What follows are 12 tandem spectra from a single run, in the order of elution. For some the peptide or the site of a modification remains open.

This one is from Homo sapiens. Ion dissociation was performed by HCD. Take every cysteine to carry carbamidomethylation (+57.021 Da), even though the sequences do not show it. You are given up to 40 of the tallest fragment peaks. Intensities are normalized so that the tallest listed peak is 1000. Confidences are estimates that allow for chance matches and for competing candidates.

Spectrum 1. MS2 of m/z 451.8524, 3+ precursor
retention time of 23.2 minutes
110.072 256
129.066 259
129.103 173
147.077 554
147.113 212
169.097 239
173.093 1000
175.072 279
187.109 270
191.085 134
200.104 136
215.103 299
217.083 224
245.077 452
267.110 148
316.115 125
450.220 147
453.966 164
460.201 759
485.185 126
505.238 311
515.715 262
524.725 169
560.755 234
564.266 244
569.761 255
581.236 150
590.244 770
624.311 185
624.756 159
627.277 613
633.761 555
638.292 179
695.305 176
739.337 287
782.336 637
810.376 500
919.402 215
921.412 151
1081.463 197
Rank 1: SSMEHSMNSSEK
Conf.: 0.99
Modified residues: none
Molecular formula: C51H84N16O23S2
Fragment matches:
110.072 256 H immonium
129.066 259 ?
129.103 173 y1-H2O
147.077 554 a2
147.113 212 y1
169.097 239 ?
173.093 1000 y3-H2O 2+
175.072 279 b2
187.109 270 ?
191.085 134 ?
200.104 136 ?
215.103 299 ?
217.083 224 internal SE
245.077 452 ?
267.110 148 internal EH
316.115 125 ?
450.220 147 y4
453.966 164 ?
460.201 759 y8 2+
485.185 126 internal SMEH
505.238 311 ?
515.715 262 y9-H2O 2+
524.725 169 y9 2+
560.755 234 ?
564.266 244 y5
569.761 255 ?
581.236 150 y10-H2O 2+
590.244 770 y10 2+
624.311 185 ?
624.756 159 y11-H2O 2+
627.277 613 ?
633.761 555 y11 2+
638.292 179 ?
695.305 176 y6
739.337 287 ?
782.336 637 y7
810.376 500 ?
919.402 215 y8
921.412 151 ?
1081.463 197 ?

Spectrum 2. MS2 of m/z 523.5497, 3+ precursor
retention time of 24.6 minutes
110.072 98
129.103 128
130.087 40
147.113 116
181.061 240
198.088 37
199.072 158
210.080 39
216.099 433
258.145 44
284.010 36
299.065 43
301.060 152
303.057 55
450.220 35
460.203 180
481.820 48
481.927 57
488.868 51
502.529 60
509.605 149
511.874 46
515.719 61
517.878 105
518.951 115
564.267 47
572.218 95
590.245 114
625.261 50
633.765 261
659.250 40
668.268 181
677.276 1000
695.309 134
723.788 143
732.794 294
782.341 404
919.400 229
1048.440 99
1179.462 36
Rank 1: SQSSMEHSMNSSEK
Conf.: 0.99
Modified residues: none
Molecular formula: C59H97N19O27S2
Fragment matches:
110.072 98 H immonium
129.103 128 y1-H2O
130.087 40 y1-NH3
147.113 116 y1
181.061 240 ?
198.088 37 b2-H2O
199.072 158 b2-NH3
210.080 39 ?
216.099 433 b2
258.145 44 y2-H2O
284.010 36 ?
299.065 43 ?
301.060 152 ?
303.057 55 ?
450.220 35 y4
460.203 180 y8 2+
481.820 48 ?
481.927 57 ?
488.868 51 ?
502.529 60 ?
509.605 149 ?
511.874 46 ?
515.719 61 y9-H2O 2+
517.878 105 parent-NH3 3+
518.951 115 ?
564.267 47 y5
572.218 95 ?
590.245 114 y10 2+
625.261 50 ?
633.765 261 y11 2+
659.250 40 ?
668.268 181 y12-H2O 2+
677.276 1000 y12 2+
695.309 134 y6
723.788 143 ?
732.794 294 y13-NH3 2+
782.341 404 y7
919.400 229 y8
1048.440 99 y9
1179.462 36 ?

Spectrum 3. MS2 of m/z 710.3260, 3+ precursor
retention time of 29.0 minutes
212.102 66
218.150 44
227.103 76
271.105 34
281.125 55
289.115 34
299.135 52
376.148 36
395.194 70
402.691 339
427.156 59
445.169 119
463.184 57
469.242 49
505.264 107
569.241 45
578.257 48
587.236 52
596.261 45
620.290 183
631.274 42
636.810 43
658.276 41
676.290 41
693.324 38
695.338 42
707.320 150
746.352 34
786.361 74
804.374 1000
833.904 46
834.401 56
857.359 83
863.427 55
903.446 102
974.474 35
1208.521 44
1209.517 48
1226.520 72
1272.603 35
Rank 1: SSNSSPAPEPNSAVPSDGTEAK
Conf.: 0.99
Modified residues: none
Molecular formula: C86H137N25O38
Fragment matches:
212.102 66 internal PN
218.150 44 y2
227.103 76 internal PE
271.105 34 b3-H2O
281.125 55 internal PNS-H2O
289.115 34 b3
299.135 52 internal PNS
376.148 36 b4
395.194 70 internal PAPE
402.691 339 y8 2+
427.156 59 ?
445.169 119 b5-H2O
463.184 57 b5
469.242 49 internal PNSAV
505.264 107 y5
569.241 45 ?
578.257 48 ?
587.236 52 internal PSDGTE
596.261 45 ?
620.290 183 y6
631.274 42 b7
636.810 43 y13 2+
658.276 41 ?
676.290 41 ?
693.324 38 ?
695.338 42 ?
707.320 150 y7
746.352 34 ?
786.361 74 y8-H2O
804.374 1000 y8
833.904 46 y17 2+
834.401 56 y17 2+ isotope
857.359 83 b9
863.427 55 ?
903.446 102 y9
974.474 35 y10
1208.521 44 b13-H2O
1209.517 48 b13-NH3
1226.520 72 b13
1272.603 35 y13

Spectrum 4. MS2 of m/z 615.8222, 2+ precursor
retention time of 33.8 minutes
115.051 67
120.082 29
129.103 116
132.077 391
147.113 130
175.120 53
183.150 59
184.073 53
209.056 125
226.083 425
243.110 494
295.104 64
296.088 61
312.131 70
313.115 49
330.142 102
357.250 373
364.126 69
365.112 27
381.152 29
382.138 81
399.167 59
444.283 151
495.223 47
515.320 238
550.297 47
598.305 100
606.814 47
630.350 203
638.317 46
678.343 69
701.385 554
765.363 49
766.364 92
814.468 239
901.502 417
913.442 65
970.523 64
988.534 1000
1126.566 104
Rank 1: NQSSIADASPIK
Conf.: 0.99
Modified residues: none
Molecular formula: C51H87N15O20
Fragment matches:
115.051 67 ?
120.082 29 ?
129.103 116 y1-H2O
132.077 391 ?
147.113 130 y1
175.120 53 ?
183.150 59 ?
184.073 53 ?
209.056 125 ?
226.083 425 b2-NH3
243.110 494 b2
295.104 64 ?
296.088 61 ?
312.131 70 b3-H2O
313.115 49 b3-NH3
330.142 102 b3
357.250 373 y3
364.126 69 ?
365.112 27 ?
381.152 29 ?
382.138 81 ?
399.167 59 b4-H2O
444.283 151 y4
495.223 47 ?
515.320 238 y5
550.297 47 ?
598.305 100 ?
606.814 47 parent-H2O 2+
630.350 203 y6
638.317 46 ?
678.343 69 ?
701.385 554 y7
765.363 49 ?
766.364 92 ?
814.468 239 y8
901.502 417 y9
913.442 65 ?
970.523 64 y10-H2O
988.534 1000 y10
1126.566 104 ?

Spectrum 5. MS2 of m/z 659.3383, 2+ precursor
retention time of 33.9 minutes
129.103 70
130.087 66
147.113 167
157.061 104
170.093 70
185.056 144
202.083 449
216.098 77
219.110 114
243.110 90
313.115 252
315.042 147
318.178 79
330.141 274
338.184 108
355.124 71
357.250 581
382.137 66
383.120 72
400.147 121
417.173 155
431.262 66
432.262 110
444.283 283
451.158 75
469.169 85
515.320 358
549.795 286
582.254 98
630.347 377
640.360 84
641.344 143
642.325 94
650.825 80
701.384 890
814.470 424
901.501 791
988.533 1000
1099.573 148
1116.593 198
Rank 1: SNQSSIADASPIK
Conf.: 0.99
Modified residues: none
Molecular formula: C54H92N16O22
Fragment matches:
129.103 70 y1-H2O
130.087 66 y1-NH3
147.113 167 y1
157.061 104 ?
170.093 70 ?
185.056 144 b2-NH3
202.083 449 b2
216.098 77 internal QS
219.110 114 ?
243.110 90 internal NQ
313.115 252 b3-NH3
315.042 147 ?
318.178 79 ?
330.141 274 b3
338.184 108 ?
355.124 71 ?
357.250 581 y3
382.137 66 ?
383.120 72 ?
400.147 121 b4-NH3
417.173 155 b4
431.262 66 ?
432.262 110 ?
444.283 283 y4
451.158 75 ?
469.169 85 ?
515.320 358 y5
549.795 286 y11-H2O 2+
582.254 98 ?
630.347 377 y6
640.360 84 ?
641.344 143 ?
642.325 94 ?
650.825 80 parent-NH3 2+
701.384 890 y7
814.470 424 y8
901.501 791 y9
988.533 1000 y10
1099.573 148 y11-NH3
1116.593 198 y11

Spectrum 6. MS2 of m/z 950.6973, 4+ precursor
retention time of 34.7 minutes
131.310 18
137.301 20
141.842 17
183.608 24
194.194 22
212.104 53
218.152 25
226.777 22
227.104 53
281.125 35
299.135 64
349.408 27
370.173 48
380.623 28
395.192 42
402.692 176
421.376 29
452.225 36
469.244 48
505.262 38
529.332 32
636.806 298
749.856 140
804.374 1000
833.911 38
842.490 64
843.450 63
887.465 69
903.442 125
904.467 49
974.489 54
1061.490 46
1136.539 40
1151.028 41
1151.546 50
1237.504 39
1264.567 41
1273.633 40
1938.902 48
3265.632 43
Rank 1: SNQSSIADASPIKQENSSNSSPAPEPNSAVPSDGTEAK via the M+1 peak
Conf.: 0.60
Fragment matches:
131.310 18 ?
137.301 20 ?
141.842 17 ?
183.608 24 ?
194.194 22 ?
212.104 53 internal PN
218.152 25 y2
226.777 22 ?
227.104 53 internal PE
281.125 35 internal PNS-H2O
299.135 64 internal PNS
349.408 27 ?
370.173 48 internal PNSA
380.623 28 ?
395.192 42 internal PAPE
402.692 176 y8 2+
421.376 29 ?
452.225 36 y9 2+
469.244 48 internal PNSAV
505.262 38 y5
529.332 32 ?
636.806 298 y13 2+
749.856 140 y15 2+
804.374 1000 y8
833.911 38 y17 2+
842.490 64 ?
843.450 63 ?
887.465 69 ?
903.442 125 y9
904.467 49 ?
974.489 54 y10
1061.490 46 ?
1136.539 40 ?
1151.028 41 b23 2+
1151.546 50 ?
1237.504 39 ?
1264.567 41 ?
1273.633 40 ?
1938.902 48 ?
3265.632 43 ?

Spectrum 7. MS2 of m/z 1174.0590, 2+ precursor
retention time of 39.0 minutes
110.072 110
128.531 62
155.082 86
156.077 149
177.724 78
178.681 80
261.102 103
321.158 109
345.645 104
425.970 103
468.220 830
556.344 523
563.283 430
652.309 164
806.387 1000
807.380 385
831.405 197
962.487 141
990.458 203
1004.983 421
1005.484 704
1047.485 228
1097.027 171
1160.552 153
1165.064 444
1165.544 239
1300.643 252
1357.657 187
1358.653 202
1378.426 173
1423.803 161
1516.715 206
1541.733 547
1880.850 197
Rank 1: PGPSPGPGPSPGAMLGPSPGPSPGSAH
Conf.: 0.90
Modified residues: none
Molecular formula: C102H155N29O33S
Fragment matches:
110.072 110 H immonium
128.531 62 ?
155.082 86 b2
156.077 149 y1
177.724 78 ?
178.681 80 ?
261.102 103 ?
321.158 109 b4-H2O
345.645 104 ?
425.970 103 ?
468.220 830 y5
556.344 523 ?
563.283 430 ?
652.309 164 y7
806.387 1000 y9
807.380 385 ?
831.405 197 b10
962.487 141 ?
990.458 203 y11
1004.983 421 y23 2+
1005.484 704 y23 2+ isotope
1047.485 228 y12
1097.027 171 y25 2+
1160.552 153 y13
1165.064 444 parent-H2O 2+
1165.544 239 parent-NH3 2+
1300.643 252 b15
1357.657 187 b16
1358.653 202 b16 isotope
1378.426 173 ?
1423.803 161 ?
1516.715 206 y17
1541.733 547 b18
1880.850 197 ?

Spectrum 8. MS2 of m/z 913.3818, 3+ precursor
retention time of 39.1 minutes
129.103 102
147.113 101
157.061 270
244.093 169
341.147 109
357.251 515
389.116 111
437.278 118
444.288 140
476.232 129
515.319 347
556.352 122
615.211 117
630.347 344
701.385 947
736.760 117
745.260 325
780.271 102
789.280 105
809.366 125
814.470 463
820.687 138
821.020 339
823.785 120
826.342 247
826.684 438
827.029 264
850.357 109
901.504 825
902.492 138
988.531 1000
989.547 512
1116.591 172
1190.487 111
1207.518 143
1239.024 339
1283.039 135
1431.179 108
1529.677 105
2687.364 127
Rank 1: SSSPGMM[+15.9949]DMHDDNSNQSSIADASPIK
Conf.: 0.35
Runners-up: SSSPGMMDM[+15.9949]HDDNSNQSSIADASPIK - 0.25; SSSPGM[+15.9949]MDMHDDNSNQSSIADASPIK - 0.25
Fragment matches (best match):
129.103 102 y1-H2O
147.113 101 y1
157.061 270 b2-H2O
244.093 169 b3-H2O
341.147 109 b4-H2O
357.251 515 y3
389.116 111 ?
437.278 118 ?
444.288 140 y4
476.232 129 ?
515.319 347 y5
556.352 122 ?
615.211 117 ?
630.347 344 y6
701.385 947 y7
736.760 117 ?
745.260 325 ?
780.271 102 ?
789.280 105 ?
809.366 125 ?
814.470 463 y8
820.687 138 ?
821.020 339 ?
823.785 120 ?
826.342 247 ?
826.684 438 ?
827.029 264 ?
850.357 109 ?
901.504 825 y9
902.492 138 ?
988.531 1000 y10
989.547 512 ?
1116.591 172 y11
1190.487 111 ?
1207.518 143 ?
1239.024 339 y23 2+
1283.039 135 ?
1431.179 108 ?
1529.677 105 ?
2687.364 127 ?

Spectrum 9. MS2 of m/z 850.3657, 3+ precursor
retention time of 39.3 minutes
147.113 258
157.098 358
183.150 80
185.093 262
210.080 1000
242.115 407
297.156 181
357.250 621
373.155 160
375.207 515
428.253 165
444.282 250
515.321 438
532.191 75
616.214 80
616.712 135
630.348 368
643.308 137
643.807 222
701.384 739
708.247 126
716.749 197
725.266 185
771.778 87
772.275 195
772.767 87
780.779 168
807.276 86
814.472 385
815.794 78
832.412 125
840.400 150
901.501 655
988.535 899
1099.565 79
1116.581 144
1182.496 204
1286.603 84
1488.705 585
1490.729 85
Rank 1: SPGMMDMHDDNSNQSSIADASPIK via the M+1 peak
Conf.: 0.90
Modified residues: none
Molecular formula: C101H162N30O41S3
Fragment matches:
147.113 258 y1
157.098 358 a2
183.150 80 ?
185.093 262 b2
210.080 1000 ?
242.115 407 b3
297.156 181 ?
357.250 621 y3
373.155 160 b4
375.207 515 ?
428.253 165 ?
444.282 250 y4
515.321 438 y5
532.191 75 internal PGMMD
616.214 80 b11 2+
616.712 135 b11 2+ isotope
630.348 368 y6
643.308 137 ?
643.807 222 ?
701.384 739 y7
708.247 126 b13-NH3 2+
716.749 197 b13 2+
725.266 185 ?
771.778 87 b14-H2O 2+
772.275 195 b14-NH3 2+
772.767 87 ?
780.779 168 b14 2+
807.276 86 ?
814.472 385 y8
815.794 78 b15-NH3 2+
832.412 125 ?
840.400 150 ?
901.501 655 y9
988.535 899 y10
1099.565 79 y11-NH3
1116.581 144 y11
1182.496 204 y22 2+
1286.603 84 ?
1488.705 585 ?
1490.729 85 ?

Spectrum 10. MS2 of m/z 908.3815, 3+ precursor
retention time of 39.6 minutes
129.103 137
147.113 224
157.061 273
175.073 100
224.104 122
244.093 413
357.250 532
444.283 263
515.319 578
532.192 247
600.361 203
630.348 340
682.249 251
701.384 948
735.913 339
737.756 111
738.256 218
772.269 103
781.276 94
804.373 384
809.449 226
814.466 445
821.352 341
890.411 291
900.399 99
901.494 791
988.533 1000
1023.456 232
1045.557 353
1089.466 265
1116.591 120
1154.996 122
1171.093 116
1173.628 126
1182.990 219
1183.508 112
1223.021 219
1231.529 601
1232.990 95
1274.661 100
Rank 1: SSSPGMMDMHDDN[+0.9840]SNQSSIADASPIK
Conf.: 0.55
Runners-up: SSSPGMMDMHDDNSN[+0.9840]QSSIADASPIK - 0.40
Fragment matches (best match):
129.103 137 y1-H2O
147.113 224 y1
157.061 273 b2-H2O
175.073 100 b2
224.104 122 ?
244.093 413 b3-H2O
357.250 532 y3
444.283 263 y4
515.319 578 y5
532.192 247 internal PGMMD
600.361 203 ?
630.348 340 y6
682.249 251 ?
701.384 948 y7
735.913 339 ?
737.756 111 ?
738.256 218 b14-H2O 2+
772.269 103 ?
781.276 94 ?
804.373 384 ?
809.449 226 ?
814.466 445 y8
821.352 341 y23 3+
890.411 291 ?
900.399 99 y17 2+
901.494 791 y9
988.533 1000 y10
1023.456 232 y19 2+
1045.557 353 ?
1089.466 265 ?
1116.591 120 y11
1154.996 122 ?
1171.093 116 ?
1173.628 126 ?
1182.990 219 y22 2+
1183.508 112 ?
1223.021 219 y23-NH3 2+
1231.529 601 y23 2+
1232.990 95 ?
1274.661 100 ?

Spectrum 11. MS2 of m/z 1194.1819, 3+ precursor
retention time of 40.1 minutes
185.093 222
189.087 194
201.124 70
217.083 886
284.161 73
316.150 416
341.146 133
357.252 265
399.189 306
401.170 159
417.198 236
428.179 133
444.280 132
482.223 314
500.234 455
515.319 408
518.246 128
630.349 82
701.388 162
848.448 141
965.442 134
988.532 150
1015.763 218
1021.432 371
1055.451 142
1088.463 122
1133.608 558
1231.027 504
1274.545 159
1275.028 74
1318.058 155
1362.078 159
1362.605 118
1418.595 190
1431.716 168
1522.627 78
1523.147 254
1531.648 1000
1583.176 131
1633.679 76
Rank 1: SEVTTPENSSSPGMMDMHDDNSNQSSIADASPIK via the M+1 peak
Conf.: 0.90
Modified residues: none
Molecular formula: C142H227N41O61S3
Fragment matches:
185.093 222 internal SP
189.087 194 a2
201.124 70 internal VT
217.083 886 b2
284.161 73 ?
316.150 416 b3
341.146 133 internal PEN
357.252 265 y3
399.189 306 b4-H2O
401.170 159 ?
417.198 236 b4
428.179 133 internal PENS
444.280 132 y4
482.223 314 ?
500.234 455 b5-H2O
515.319 408 y5
518.246 128 b5
630.349 82 y6
701.388 162 y7
848.448 141 ?
965.442 134 y18 2+
988.532 150 y10
1015.763 218 ?
1021.432 371 ?
1055.451 142 ?
1088.463 122 y20 2+
1133.608 558 ?
1231.027 504 y23 2+
1274.545 159 y24 2+
1275.028 74 ?
1318.058 155 y25 2+
1362.078 159 ?
1362.605 118 ?
1418.595 190 y27 2+
1431.716 168 y14
1522.627 78 y29-H2O 2+
1523.147 254 y29-NH3 2+
1531.648 1000 y29 2+
1583.176 131 ?
1633.679 76 ?

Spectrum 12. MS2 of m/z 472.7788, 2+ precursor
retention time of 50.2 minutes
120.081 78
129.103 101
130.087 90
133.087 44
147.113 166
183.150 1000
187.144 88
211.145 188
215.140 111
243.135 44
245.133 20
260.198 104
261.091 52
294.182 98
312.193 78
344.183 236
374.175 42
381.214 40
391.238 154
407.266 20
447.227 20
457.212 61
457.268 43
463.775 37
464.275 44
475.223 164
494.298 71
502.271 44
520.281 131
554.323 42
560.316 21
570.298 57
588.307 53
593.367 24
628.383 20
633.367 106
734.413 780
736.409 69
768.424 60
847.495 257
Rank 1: PITIEMLK
Conf.: 0.99
Modified residues: none
Molecular formula: C43H77N9O12S
Fragment matches:
120.081 78 ?
129.103 101 y1-H2O
130.087 90 y1-NH3
133.087 44 ?
147.113 166 y1
183.150 1000 a2
187.144 88 internal IT-CO
211.145 188 b2
215.140 111 internal IT
243.135 44 internal IE
245.133 20 internal ML
260.198 104 y2
261.091 52 internal EM
294.182 98 b3-H2O
312.193 78 b3
344.183 236 internal TIE
374.175 42 internal IEM
381.214 40 ?
391.238 154 y3
407.266 20 b4-H2O
447.227 20 ?
457.212 61 ?
457.268 43 internal ITIE
463.775 37 parent-H2O 2+
464.275 44 ?
475.223 164 internal TIEM
494.298 71 ?
502.271 44 y4-H2O
520.281 131 y4
554.323 42 b5
560.316 21 ?
570.298 57 ?
588.307 53 ?
593.367 24 ?
628.383 20 ?
633.367 106 y5
734.413 780 y6
736.409 69 ?
768.424 60 ?
847.495 257 y7